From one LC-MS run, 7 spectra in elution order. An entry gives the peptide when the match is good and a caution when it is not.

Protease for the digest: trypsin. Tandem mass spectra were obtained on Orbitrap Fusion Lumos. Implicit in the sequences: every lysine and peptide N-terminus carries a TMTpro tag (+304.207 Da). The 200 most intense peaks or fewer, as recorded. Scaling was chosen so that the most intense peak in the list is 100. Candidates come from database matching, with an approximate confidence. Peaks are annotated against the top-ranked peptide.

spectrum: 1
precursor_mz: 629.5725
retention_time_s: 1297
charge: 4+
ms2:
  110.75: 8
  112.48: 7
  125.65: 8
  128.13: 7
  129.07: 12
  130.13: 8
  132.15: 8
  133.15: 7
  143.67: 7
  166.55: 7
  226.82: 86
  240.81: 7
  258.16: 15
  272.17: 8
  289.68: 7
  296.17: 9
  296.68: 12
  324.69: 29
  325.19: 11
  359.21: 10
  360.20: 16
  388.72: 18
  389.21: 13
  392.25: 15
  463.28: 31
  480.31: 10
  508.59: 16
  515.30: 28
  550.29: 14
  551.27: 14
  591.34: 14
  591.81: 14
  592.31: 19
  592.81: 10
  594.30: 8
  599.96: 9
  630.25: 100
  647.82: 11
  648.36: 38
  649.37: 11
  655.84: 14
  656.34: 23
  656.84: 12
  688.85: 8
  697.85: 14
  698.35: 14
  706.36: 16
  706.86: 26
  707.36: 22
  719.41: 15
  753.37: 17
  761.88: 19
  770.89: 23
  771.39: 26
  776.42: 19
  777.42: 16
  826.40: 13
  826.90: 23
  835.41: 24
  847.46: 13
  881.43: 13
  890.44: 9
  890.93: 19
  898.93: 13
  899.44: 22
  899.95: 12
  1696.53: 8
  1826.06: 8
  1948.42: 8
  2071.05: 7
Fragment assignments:
* 272.17 = y2
* 515.30 = y4
* 258.16 = y4++
* 591.81 = y11++
* 655.84 = y12++
* 706.36 = y13++
* 770.89 = y14++
* 898.93 = y17++
* 392.25 = b1
* 463.28 = b2
* 591.34 = b3
* 648.36 = b4
* 719.41 = b5
* 776.42 = b6
* 847.46 = b7
* 697.85 = y13-NH3++
* 761.88 = y14-H2O++
* 826.40 = y15-NH3++
* 128.13 = reporter ion
* 130.13 = reporter ion
* 132.15 = reporter ion
* 133.15 = reporter ion
* 592.31 = y11++ M+1
* 592.81 = y11++ M+2
* 649.37 = b4 M+1
* 698.35 = y13-NH3++ M+1
* 706.86 = y13++ M+1
* 707.36 = y13++ M+2
* 771.39 = y14++ M+1
* 777.42 = b6 M+1
* 826.90 = y15-NH3++ M+1
* 899.44 = y17++ M+1
* 899.95 = y17++ M+2
Candidate peptides:
* SAQGAGAQQ[Deamidated]TQGGGQRPDSRPR (prob. 0.70)
* SAQGAGAQQTQ[Deamidated]GGGQRPDSRPR (prob. 0.15)
* SAQGAGAQ[Deamidated]QTQGGGQRPDSRPR (prob. 0.10)
Localization is not certain.

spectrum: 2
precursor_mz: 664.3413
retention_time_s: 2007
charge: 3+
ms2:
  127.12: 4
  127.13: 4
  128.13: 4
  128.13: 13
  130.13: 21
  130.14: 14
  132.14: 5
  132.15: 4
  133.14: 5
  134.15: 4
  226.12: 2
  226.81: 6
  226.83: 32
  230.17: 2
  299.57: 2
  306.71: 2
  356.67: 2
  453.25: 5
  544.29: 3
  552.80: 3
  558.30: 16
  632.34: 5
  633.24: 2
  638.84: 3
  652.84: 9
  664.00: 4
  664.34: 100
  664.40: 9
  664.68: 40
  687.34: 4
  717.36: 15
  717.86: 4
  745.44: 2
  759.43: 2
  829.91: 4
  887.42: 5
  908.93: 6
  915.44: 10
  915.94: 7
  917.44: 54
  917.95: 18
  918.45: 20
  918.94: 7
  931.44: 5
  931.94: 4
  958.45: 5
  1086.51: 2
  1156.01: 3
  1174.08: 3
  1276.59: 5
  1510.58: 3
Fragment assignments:
* 558.30 = y5
* 687.34 = y6
* 887.42 = y8
* 958.45 = y9
* 1086.51 = y10
* 453.25 = b5++
* 552.80 = b7++
* 652.84 = b9++
* 717.36 = b10++
* 829.91 = b12++
* 759.43 = b4-NH3
* 544.29 = b7-NH3++
* 664.34 = p+++
* 127.12 = reporter ion
* 127.13 = reporter ion
* 128.13 = reporter ion
* 128.13 = reporter ion
* 130.13 = reporter ion
* 130.14 = reporter ion
* 132.14 = reporter ion
* 132.15 = reporter ion
* 133.14 = reporter ion
* 134.15 = reporter ion
* 664.68 = p+++ M+1
* 717.86 = b10++ M+1
Candidate peptides:
* SLRDEQAAEEPQASR (prob. 0.90)
Intensity explained: 57%
Residues whose order the peaks leave open: S1-E5, A8-E9, P11-Q12, A13-R15

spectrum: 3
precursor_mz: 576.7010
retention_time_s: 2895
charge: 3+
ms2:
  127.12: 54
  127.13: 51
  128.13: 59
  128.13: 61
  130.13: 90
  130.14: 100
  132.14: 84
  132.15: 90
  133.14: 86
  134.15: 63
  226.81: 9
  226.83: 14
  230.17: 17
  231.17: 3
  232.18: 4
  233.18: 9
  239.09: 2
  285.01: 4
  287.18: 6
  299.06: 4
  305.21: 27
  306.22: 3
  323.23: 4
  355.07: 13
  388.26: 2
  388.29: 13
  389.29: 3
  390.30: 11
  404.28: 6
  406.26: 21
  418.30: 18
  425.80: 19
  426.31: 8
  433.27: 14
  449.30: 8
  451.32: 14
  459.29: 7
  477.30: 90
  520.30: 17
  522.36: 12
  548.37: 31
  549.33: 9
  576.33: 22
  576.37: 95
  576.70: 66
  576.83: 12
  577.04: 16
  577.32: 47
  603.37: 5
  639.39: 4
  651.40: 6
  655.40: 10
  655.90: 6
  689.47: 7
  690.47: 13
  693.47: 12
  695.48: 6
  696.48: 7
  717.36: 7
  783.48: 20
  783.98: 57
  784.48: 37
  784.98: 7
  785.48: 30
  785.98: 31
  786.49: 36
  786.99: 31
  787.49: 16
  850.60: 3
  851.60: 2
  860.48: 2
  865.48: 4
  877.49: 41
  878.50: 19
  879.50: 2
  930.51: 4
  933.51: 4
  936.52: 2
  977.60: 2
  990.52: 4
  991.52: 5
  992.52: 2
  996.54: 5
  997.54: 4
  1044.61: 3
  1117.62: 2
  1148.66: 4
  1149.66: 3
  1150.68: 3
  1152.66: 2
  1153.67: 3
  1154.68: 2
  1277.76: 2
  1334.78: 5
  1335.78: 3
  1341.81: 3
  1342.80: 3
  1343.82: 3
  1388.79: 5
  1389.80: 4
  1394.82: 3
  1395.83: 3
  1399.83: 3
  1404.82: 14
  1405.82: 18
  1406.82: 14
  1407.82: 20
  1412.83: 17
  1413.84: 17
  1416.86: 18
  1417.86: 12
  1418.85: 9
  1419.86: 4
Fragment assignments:
* 451.32 = y1
* 522.36 = y2
* 651.40 = y3
* 877.49 = y5
* 655.40 = y6++
* 418.30 = b1
* 850.60 = b2
* 425.80 = b2++
* 603.37 = b5++
* 390.30 = a1
* 576.37 = p+++
* 305.21 = tag ion
* 127.12 = reporter ion
* 127.13 = reporter ion
* 128.13 = reporter ion
* 128.13 = reporter ion
* 130.13 = reporter ion
* 130.14 = reporter ion
* 132.14 = reporter ion
* 132.15 = reporter ion
* 133.14 = reporter ion
* 134.15 = reporter ion
* 306.22 = tag ion M+1
* 426.31 = b2++ M+1
* 576.70 = p+++ M+1
* 577.04 = p+++ M+2
* 655.90 = y6++ M+1
* 851.60 = b2 M+1
* 878.50 = y5 M+1
* 879.50 = y5 M+2
Candidate peptides:
* LKPEEAK via the M+1 peak (prob. 0.95)
Intensity explained: 54%
Residues whose order the peaks leave open: P3-E4

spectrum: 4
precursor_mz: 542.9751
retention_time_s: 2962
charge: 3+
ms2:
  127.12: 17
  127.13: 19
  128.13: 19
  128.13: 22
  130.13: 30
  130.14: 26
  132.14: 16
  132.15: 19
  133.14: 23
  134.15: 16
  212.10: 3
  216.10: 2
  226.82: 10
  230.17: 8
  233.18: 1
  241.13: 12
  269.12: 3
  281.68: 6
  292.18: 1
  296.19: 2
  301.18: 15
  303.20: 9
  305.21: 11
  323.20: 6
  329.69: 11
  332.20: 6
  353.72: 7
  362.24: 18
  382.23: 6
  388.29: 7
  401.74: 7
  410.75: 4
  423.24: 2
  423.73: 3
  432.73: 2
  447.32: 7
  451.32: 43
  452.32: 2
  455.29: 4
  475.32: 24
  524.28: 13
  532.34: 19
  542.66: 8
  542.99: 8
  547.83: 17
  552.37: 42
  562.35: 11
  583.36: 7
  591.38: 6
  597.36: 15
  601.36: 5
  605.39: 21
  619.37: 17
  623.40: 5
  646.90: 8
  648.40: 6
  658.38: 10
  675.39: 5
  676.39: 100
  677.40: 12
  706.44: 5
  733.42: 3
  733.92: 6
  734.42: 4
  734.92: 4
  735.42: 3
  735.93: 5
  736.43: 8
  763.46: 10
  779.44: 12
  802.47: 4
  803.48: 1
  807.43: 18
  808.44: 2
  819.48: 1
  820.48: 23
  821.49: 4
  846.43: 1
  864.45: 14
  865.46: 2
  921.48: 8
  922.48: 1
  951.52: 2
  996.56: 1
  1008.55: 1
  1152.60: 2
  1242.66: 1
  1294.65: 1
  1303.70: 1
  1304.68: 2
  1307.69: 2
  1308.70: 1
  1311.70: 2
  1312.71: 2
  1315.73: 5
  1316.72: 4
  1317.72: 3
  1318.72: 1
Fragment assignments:
* 451.32 = y1
* 552.37 = y2
* 623.40 = y3
* 706.44 = y4
* 353.72 = y4++
* 763.46 = y5
* 382.23 = y5++
* 820.48 = y6
* 410.75 = y6++
* 951.52 = y7
* 1008.55 = y8
* 1152.60 = y10
* 362.24 = b1
* 475.32 = b2
* 532.34 = b3
* 619.37 = b4
* 676.39 = b5
* 807.43 = b6
* 864.45 = b7
* 921.48 = b8
* 605.39 = y3-H2O
* 303.20 = y3-H2O++
* 802.47 = y6-H2O
* 401.74 = y6-H2O++
* 601.36 = b4-H2O
* 658.38 = b5-H2O
* 447.32 = a2
* 591.38 = a4
* 648.40 = a5
* 779.44 = a6
* 212.10 = int GT[Dehydrated]A
* 269.12 = int GGT[Dehydrated]A
* 305.21 = tag ion
* 127.12 = reporter ion
* 127.13 = reporter ion
* 128.13 = reporter ion
* 128.13 = reporter ion
* 130.13 = reporter ion
* 130.14 = reporter ion
* 132.14 = reporter ion
* 132.15 = reporter ion
* 133.14 = reporter ion
* 134.15 = reporter ion
* 452.32 = y1 M+1
* 677.40 = b5 M+1
* 803.48 = y6-H2O M+1
* 808.44 = b6 M+1
* 821.49 = y6 M+1
* 865.46 = b7 M+1
* 922.48 = b8 M+1
Candidate peptides:
* GIGSGMGGT[Dehydrated]ATK (prob. 0.90)
Intensity explained: 74%
Residues whose order the peaks leave open: none

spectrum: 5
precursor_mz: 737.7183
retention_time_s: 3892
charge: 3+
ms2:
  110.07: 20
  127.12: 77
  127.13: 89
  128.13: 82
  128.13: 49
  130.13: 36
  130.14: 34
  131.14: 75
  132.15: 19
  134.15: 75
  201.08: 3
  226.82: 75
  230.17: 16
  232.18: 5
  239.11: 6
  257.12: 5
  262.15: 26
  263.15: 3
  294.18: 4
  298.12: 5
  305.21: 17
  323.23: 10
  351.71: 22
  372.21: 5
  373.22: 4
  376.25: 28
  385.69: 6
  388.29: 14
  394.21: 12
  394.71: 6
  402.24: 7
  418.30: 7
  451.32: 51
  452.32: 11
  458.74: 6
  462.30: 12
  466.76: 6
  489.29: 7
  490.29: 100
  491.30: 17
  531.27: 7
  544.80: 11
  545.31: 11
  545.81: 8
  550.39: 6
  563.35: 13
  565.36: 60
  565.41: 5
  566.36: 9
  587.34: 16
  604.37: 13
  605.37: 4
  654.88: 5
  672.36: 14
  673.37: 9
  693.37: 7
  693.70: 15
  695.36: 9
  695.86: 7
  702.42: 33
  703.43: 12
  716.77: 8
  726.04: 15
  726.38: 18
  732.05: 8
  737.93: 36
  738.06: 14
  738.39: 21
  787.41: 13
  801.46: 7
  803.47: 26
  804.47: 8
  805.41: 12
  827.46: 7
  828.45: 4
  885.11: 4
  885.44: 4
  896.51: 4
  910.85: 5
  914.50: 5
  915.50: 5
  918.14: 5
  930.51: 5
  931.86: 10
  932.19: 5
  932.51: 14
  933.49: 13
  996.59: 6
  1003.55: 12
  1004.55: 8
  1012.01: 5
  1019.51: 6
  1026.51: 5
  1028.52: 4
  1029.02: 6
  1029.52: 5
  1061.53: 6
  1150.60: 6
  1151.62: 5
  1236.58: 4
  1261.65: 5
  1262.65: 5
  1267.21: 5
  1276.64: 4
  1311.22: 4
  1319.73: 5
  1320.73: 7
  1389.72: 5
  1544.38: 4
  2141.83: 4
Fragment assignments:
* 451.32 = y1
* 565.36 = y2
* 702.42 = y3
* 351.71 = y3++
* 803.47 = y4
* 402.24 = y4++
* 932.51 = y5
* 466.76 = y5++
* 1003.55 = y6
* 376.25 = b1
* 490.29 = b2
* 587.34 = b3
* 805.41 = b4
* 1061.53 = b6
* 914.50 = y5-H2O
* 695.36 = y9-NH3++
* 787.41 = b4-H2O
* 462.30 = a2
* 732.05 = p-NH3+++
* 201.08 = int AE
* 239.11 = int TH
* 257.12 = int QQ
* 110.07 = Imm-H
* 305.21 = tag ion
* 127.12 = reporter ion
* 127.13 = reporter ion
* 128.13 = reporter ion
* 128.13 = reporter ion
* 130.13 = reporter ion
* 130.14 = reporter ion
* 131.14 = reporter ion
* 132.15 = reporter ion
* 134.15 = reporter ion
* 452.32 = y1 M+1
* 491.30 = b2 M+1
* 566.36 = y2 M+1
* 695.86 = y9-NH3++ M+1
* 703.43 = y3 M+1
* 804.47 = y4 M+1
* 1004.55 = y6 M+1
Candidate peptides:
* ANPW[Dioxidation]QQFAETHNK (prob. 0.90)
Intensity explained: 64%
Residues whose order the peaks leave open: none

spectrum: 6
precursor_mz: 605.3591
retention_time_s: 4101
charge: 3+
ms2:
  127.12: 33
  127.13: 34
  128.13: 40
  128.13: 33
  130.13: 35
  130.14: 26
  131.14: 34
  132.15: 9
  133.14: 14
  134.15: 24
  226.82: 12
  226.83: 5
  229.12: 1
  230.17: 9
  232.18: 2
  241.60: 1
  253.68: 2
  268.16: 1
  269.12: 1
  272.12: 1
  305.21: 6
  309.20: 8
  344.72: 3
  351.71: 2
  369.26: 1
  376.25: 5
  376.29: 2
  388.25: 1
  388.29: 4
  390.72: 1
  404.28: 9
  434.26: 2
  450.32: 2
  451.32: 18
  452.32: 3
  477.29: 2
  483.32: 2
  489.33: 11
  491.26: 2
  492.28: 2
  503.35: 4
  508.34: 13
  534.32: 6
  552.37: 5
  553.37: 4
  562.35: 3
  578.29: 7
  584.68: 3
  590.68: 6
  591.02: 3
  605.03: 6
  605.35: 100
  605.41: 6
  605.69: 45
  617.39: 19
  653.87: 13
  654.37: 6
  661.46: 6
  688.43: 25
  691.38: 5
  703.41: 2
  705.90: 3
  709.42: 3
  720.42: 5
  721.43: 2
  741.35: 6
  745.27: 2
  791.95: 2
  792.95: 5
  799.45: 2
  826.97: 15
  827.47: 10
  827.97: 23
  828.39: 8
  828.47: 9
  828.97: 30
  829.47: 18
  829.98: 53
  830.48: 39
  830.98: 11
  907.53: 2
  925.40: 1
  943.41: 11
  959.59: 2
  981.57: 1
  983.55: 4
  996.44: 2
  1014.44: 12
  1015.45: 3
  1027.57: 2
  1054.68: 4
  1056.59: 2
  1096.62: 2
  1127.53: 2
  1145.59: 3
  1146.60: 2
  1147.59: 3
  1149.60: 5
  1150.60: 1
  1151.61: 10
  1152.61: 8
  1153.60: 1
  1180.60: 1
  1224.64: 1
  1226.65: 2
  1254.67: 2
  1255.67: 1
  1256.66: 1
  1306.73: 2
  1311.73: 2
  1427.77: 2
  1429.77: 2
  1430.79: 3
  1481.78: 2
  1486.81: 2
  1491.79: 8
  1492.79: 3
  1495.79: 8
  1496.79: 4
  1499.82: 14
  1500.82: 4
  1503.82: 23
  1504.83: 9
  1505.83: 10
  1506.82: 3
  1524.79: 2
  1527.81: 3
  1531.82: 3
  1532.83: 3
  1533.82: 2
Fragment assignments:
* 451.32 = y1
* 508.34 = y2
* 983.55 = y7
* 492.28 = y7++
* 1096.62 = y8
* 1311.73 = y10
* 705.90 = y11++
* 404.28 = b1
* 503.35 = b2
* 617.39 = b3
* 959.59 = b7
* 1306.73 = b10
* 376.29 = a1
* 305.21 = tag ion
* 127.12 = reporter ion
* 127.13 = reporter ion
* 128.13 = reporter ion
* 128.13 = reporter ion
* 130.13 = reporter ion
* 130.14 = reporter ion
* 131.14 = reporter ion
* 132.15 = reporter ion
* 133.14 = reporter ion
* 134.15 = reporter ion
* 452.32 = y1 M+1
Candidate peptides:
* VVNTLGAPIDGK, carrying a sodium ion in place of a proton (+21.982 Da) at an undetermined site (prob. 0.40)

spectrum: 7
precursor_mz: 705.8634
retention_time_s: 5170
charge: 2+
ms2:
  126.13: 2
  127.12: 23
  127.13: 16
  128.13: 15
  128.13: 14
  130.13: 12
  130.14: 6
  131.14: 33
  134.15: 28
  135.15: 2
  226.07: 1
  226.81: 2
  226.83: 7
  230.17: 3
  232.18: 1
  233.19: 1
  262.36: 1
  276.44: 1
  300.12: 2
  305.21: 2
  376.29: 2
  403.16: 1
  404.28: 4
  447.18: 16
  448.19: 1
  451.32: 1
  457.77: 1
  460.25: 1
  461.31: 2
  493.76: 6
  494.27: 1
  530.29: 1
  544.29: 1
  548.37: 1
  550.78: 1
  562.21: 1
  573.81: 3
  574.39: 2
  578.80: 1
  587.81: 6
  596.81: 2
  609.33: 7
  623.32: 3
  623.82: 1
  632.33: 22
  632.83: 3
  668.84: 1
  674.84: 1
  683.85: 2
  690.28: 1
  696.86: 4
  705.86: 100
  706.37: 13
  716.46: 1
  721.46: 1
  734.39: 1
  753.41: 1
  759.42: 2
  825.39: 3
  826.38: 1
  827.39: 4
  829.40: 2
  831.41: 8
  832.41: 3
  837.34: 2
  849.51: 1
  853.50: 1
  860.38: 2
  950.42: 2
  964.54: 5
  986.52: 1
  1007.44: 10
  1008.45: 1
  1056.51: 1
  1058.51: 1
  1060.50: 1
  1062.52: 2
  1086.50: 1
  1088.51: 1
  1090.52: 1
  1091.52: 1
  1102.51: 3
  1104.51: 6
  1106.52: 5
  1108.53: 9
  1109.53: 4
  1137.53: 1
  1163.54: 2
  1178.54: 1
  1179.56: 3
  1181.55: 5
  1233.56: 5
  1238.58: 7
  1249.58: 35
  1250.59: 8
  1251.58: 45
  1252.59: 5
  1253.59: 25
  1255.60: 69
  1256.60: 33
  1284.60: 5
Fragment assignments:
* 562.21 = y5
* 690.28 = y6
* 837.34 = y7
* 950.42 = y8
* 1007.44 = y9
* 404.28 = b1
* 461.31 = b2
* 574.39 = b3
* 721.46 = b4
* 849.51 = b5
* 986.52 = b6
* 376.29 = a1
* 696.86 = p-H2O++
* 705.86 = p++
* 305.21 = tag ion
* 126.13 = reporter ion
* 127.12 = reporter ion
* 127.13 = reporter ion
* 128.13 = reporter ion
* 128.13 = reporter ion
* 130.13 = reporter ion
* 130.14 = reporter ion
* 131.14 = reporter ion
* 134.15 = reporter ion
* 135.15 = reporter ion
* 706.37 = p++ M+1
* 1008.45 = y9 M+1
Candidate peptides:
* VGLFQDTSAF, carrying a sodium ion in place of a proton (+21.982 Da) at an undetermined site (prob. 0.40)